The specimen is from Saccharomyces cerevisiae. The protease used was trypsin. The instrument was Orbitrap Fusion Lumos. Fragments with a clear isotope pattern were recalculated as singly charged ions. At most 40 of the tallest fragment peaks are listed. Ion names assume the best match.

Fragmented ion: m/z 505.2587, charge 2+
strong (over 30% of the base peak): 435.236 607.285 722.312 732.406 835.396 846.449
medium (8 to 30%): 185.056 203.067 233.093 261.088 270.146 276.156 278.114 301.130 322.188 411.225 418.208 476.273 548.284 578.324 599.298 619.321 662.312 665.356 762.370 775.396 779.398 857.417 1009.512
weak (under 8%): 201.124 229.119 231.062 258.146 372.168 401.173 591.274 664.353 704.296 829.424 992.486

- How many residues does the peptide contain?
  8 residues in total.

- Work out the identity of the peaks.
  261.088 [b2-NH3]; 278.114 [b2]; 322.188 [int(LAH)]; 372.168 [int(AHY)]; 411.225 [y3]; 548.284 [y4]; 599.298 [b5]; 619.321 [y5]; 732.406 [y6]; 829.424 [y7-NH3]; 846.449 [y7]; 1009.512 [parent]

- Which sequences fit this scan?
  YNLAHYTK (secure, 99%)